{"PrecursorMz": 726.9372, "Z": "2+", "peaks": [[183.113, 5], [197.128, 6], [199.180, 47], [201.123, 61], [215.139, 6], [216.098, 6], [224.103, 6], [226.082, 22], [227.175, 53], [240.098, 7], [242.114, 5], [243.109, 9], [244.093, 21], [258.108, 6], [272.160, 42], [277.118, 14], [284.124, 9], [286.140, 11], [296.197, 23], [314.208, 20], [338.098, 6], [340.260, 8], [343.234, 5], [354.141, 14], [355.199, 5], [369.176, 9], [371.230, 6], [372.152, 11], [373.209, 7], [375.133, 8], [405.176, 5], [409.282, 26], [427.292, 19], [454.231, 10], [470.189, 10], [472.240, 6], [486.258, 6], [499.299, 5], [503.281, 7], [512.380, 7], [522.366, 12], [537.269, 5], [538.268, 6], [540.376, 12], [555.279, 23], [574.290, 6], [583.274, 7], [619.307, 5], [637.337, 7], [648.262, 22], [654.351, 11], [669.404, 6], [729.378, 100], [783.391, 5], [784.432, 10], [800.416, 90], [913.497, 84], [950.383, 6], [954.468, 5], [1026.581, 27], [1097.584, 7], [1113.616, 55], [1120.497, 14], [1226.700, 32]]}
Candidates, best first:
- LLLSLIAPENELK (secure)
Modified residues: none | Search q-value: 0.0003 | Protein's organism: Saccharomyces cerevisiae | Residues whose order the peaks leave open: P8-E9, N10-K13
Peaks accounted for:
- 183.113: internal-LS-H2O
- 199.180: a2+
- 201.123: internal-LS
- 216.098: internal-EN-CO
- 226.082: internal-EN-H2O
- 227.175: b2+
- 244.093: internal-EN
- 296.197: internal-LLS-H2O
- 314.208: internal-LLS
- 340.260: b3+
- 371.230: y3-H2O+
- 409.282: b4-H2O+
- 427.292: b4+
- 470.189: internal-PENE
- 486.258: y4-NH3+
- 503.281: y4+
- 512.380: a5+
- 522.366: b5-H2O+
- 540.376: b5+
- 583.274: internal-PENEL
- 729.378: y6+
- 783.391: y7-NH3+
- 800.416: y7+
- 913.497: y8+
- 1026.581: y9+
- 1113.616: y10+
- 1226.700: y11+

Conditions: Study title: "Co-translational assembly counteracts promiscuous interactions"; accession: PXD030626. The sample derives from Saccharomyces cerevisiae. Sample conditions: material: affinity pull-down eluate. The protein sample was treated with trypsin for digestion. Analysis was carried out on Orbitrap Fusion Lumos. Fragment peaks have been charge-reduced to 1+ wherever their charge could be determined.